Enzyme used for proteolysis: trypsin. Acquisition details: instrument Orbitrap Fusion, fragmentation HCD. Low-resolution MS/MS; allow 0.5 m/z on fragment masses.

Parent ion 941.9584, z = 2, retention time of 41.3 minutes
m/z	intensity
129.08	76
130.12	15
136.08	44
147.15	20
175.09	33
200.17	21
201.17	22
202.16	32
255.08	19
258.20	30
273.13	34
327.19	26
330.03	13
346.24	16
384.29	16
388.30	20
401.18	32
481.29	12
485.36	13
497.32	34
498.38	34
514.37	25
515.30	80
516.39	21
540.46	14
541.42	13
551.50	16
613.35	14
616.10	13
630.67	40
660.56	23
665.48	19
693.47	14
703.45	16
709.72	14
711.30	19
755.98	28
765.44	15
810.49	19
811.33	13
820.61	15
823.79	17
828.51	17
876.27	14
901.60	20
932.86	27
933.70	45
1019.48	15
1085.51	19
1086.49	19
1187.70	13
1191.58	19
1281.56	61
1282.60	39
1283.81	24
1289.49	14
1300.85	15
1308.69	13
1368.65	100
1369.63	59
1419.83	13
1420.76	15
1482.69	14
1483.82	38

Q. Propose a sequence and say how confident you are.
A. NSAKNPWQEYNYLQK - confident, 99%

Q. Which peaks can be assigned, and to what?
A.
ion	m/z
y1-H2O	129.08
Imm-Y	136.08
y1	147.15
b2	202.16
b3-H2O	255.08
y2-NH3	258.20
b3	273.13
b4-NH3	384.29
y3	388.30
b4	401.18
b5-H2O	497.32
b5	515.30
b5 M+1	516.39
y5	665.48
y6-H2O	810.49
y6	828.51
precursor-H2O^2+	932.86
y8	1085.51
y10	1368.65
y10 M+1	1369.63
y11	1482.69

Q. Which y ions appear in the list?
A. y1, y3, y5, y6, y8, y10 and y11.

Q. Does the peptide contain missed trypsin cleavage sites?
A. 1 left uncut: after K4.

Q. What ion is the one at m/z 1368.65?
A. m/z 1368.65 is identified as y10, representing the last 10 residues (PWQEYNYLQK), charge 1+.

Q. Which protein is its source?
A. Conserved oligomeric Golgi complex subunit 7 (COG7, P83436), residues 523 to 537.